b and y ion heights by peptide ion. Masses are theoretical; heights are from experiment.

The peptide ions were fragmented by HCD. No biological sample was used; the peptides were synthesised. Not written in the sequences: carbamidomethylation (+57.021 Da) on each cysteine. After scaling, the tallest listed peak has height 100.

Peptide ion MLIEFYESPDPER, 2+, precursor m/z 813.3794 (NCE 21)
175.119 = 7 "y1"
245.132 = 92 "b2"
304.162 = 1 "y2"
358.216 = 44 "b3"
401.214 = 39 "y3"
487.258 = 48 "b4"
516.241 = 6 "y4"
570.254 = 6 "y9++"
613.294 = 78 "y5"
634.327 = 37 "b5"
634.775 = 5 "y10++"
691.317 = 47 "y11++"
700.326 = 100 "y6"
747.859 = 7 "y12++"
797.390 = 29 "b6"
829.369 = 78 "y7"
926.433 = 31 "b7"
992.432 = 97 "y8"
1013.465 = 27 "b8"
1139.500 = 82 "y9"
1225.545 = 9 "b10"
1268.543 = 79 "y10"
1381.627 = 37 "y11"
1451.640 = 3 "b12"
1494.711 = 2 "y12"

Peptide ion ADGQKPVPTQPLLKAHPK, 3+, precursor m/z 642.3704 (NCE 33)
147.113 = 24 "y1"
187.071 = 24 "b2"
191.116 = 3 "y3++"
244.093 = 8 "b3"
244.166 = 62 "y2"
372.151 = 19 "b4"
381.224 = 15 "y3"
397.214 = 5 "b8++"
452.292 = 33 "y8++"
500.246 = 10 "b5"
511.767 = 5 "b10++"
560.293 = 4 "b11++"
580.357 = 23 "y5"
597.299 = 8 "b6"
615.372 = 41 "y11++"
693.441 = 33 "y6"
696.367 = 61 "b7"
713.432 = 13 "y13++"
777.480 = 8 "y14++"
806.525 = 14 "y7"
894.468 = 15 "b9"
903.577 = 100 "y8"
1022.527 = 19 "b10"
1229.736 = 15 "y11"

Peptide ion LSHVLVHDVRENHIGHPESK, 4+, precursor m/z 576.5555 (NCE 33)
147.113 = 37 "y1"
201.123 = 10 "b2"
234.145 = 87 "y2"
302.159 = 5 "y8+++"
338.182 = 55 "b3"
363.187 = 6 "y3"
384.206 = 8 "y7++"
437.251 = 37 "b4"
460.240 = 100 "y4"
468.244 = 75 "y12+++"
512.939 = 6 "b13+++"
550.335 = 20 "b5"
552.273 = 29 "y14+++"
585.296 = 41 "y15+++"
615.327 = 7 "b16+++"
622.990 = 45 "y16+++"
654.321 = 77 "y6"
656.013 = 39 "y17+++"
690.692 = 8 "b18+++"
701.700 = 29 "y18+++"
701.863 = 10 "y12++"
759.376 = 22 "y13++"
767.405 = 9 "y7"
768.905 = 21 "b13++"
827.906 = 25 "y14++"
853.958 = 10 "b15++"
877.440 = 24 "y15++"
901.489 = 29 "b8"
933.982 = 18 "y16++"

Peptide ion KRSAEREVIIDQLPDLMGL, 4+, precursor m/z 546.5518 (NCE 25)
132.102 = 100 "y1"
189.123 = 73 "y2"
320.164 = 8 "y3"
394.903 = 2 "b10+++"
433.246 = 10 "b11+++"
433.248 = 10 "y4"
475.932 = 25 "b12+++"
513.626 = 13 "b13+++"
535.309 = 8 "b9++"
545.977 = 2 "b14+++"
572.315 = 3 "b5"
584.320 = 33 "b15+++"
591.851 = 6 "b10++"
622.014 = 26 "b16+++"
645.328 = 32 "y6"
649.365 = 22 "b11++"
665.695 = 7 "b17+++"
684.702 = 13 "b18+++"
685.702 = 6 "y18+++"
713.394 = 82 "b12++"
728.416 = 10 "b6"
758.412 = 3 "y7"
769.936 = 54 "b13++"
875.976 = 48 "b15++"
932.518 = 42 "b16++"

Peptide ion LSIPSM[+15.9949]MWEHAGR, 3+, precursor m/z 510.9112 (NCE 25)
175.119 = 2 "y1"
201.123 = 7 "b2"
232.140 = 1 "y2"
303.178 = 1 "y3"
314.207 = 1 "b3"
440.236 = 2 "y4"
517.221 = 4 "y8++"
560.737 = 6 "y9++"
609.263 = 100 "y10++"
665.805 = 9 "y11++"
709.321 = 5 "y12++"
755.358 = 3 "y6"